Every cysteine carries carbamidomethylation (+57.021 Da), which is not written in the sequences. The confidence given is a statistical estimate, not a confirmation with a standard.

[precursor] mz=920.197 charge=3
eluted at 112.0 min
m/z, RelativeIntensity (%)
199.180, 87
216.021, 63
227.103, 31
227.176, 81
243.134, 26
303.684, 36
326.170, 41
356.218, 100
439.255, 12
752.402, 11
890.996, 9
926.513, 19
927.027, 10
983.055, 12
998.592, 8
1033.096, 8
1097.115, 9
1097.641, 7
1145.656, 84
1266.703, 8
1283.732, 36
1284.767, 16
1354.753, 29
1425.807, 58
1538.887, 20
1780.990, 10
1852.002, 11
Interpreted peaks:
| m/z | ion |
|---|---|
| 199.180 | a2 |
| 227.103 | PE internal |
| 227.176 | b2 |
| 243.134 | IE internal |
| 326.170 | PEV internal |
| 356.218 | b3 |
| 439.255 | LPEV internal |
| 890.996 | y17++ |
| 926.513 | y18++ |
| 983.055 | y19++ |
| 998.592 | y9 |
| 1097.115 | y21++ |
| 1145.656 | y22++ |
| 1266.703 | y24++ |
| 1283.732 | y12 |
| 1354.753 | y13 |
| 1425.807 | y14 |
| 1538.887 | y15 |
| 1780.990 | y17 |
| 1852.002 | y18 |
Match: IIELPEVLANQIAAGEVIERPASVVK (fairly high, 90%)
Modifications: none
Monoisotopic mass: 2757.5640 Da
Matched intensity: 82%
Bond coverage: 12 of 25
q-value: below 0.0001
Protein match: DNA mismatch repair protein MutL (mutL, Q8DRX0)
Location: 4-29
Species: Streptococcus mutans
Observed mass: 2757.569 Da
Order taken from the database: E6-V7, N10-Q11, G15-V17, I18-K26

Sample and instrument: Sample origin: Streptococcus mutans serotype C. Sample details: material: cytoplasmic membrane; medium: Terleckyj defined medium; genotype: wild type. The digestion used trypsin. Acquired on Q Exactive HF.